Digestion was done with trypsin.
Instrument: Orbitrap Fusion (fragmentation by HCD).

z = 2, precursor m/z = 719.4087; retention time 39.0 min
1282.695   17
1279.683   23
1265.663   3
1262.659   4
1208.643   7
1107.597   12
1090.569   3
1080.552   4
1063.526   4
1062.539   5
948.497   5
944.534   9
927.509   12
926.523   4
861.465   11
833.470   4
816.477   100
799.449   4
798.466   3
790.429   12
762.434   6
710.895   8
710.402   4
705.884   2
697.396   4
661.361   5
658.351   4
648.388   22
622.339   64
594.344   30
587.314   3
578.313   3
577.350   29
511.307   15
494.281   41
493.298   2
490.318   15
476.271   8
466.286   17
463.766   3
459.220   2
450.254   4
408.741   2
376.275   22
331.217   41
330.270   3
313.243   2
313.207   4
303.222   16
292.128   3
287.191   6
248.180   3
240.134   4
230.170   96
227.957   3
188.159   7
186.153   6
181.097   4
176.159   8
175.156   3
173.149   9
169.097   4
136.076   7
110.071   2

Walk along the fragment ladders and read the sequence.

Precursor m/z = 719.4087, charge = 2+, neutral mass = 1436.803 Da.

Beginning at water plus a proton (19.018), read the y ions from the C-terminus:
y1 376.275: +357.257 = K(+229.16)
y2 490.318: +114.043 = N
y3 577.350: +87.032 = S
y4 648.388: +71.038 = A
y6 816.477: +168.089 = a gap consistent with A + P
y7 944.534: +128.057 = Q
y8 1107.597: +163.063 = Y
From the end of the y ladder to the whole peptide (MH+): 330.21 = T with the terminal +229.16

The b ladder begins at 1.007 (a proton) and is read from the N-terminus:
b1 331.217: +330.210 = T with the terminal +229.16
b2 494.281: +163.064 = Y
b3 622.339: +128.058 = Q
b5 790.429: +168.090 = a gap consistent with A + P
b6 861.465: +71.036 = A
b7 948.497: +87.032 = S
b8 1062.539: +114.042 = N
Gap from the last b ion to MH+ - H2O: 357.26 = K(+229.16)

These steps get as far as [TMT6plex]-TYQ[168.090 Da]ASNK[TMT6plex], leaving the gaps open.

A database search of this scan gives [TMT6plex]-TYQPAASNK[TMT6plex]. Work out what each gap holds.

- PA: calculated 168.090, observed 168.090
Peptide mass: 1436.803 Da (calculated).

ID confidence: confident
Interpreted peaks: 376.275 [y1], 490.318 [y2], 577.350 [y3], 648.388 [y4], 816.477 [y6], 408.741 [y6²⁺], 944.534 [y7], 1107.597 [y8], 331.217 [b1], 494.281 [b2], 622.339 [b3], 790.429 [b5], 861.465 [b6], 948.497 [b7], 1062.539 [b8], 798.466 [y6-H2O], 799.449 [y6-NH3], 926.523 [y7-H2O], 927.509 [y7-NH3], 463.766 [y7-H2O²⁺], 1090.569 [y8-NH3], 476.271 [b2-H2O], 303.222 [a1], 466.286 [a2], 594.344 [a3], 762.434 [a5], 833.470 [a6], 710.402 [p-H2O²⁺], 710.895 [p-NH3²⁺], 169.097 [int. PA], 240.134 [int. PAA], 292.128 [int. YQ], 136.076 [immonium Y], 230.170 [whole tag]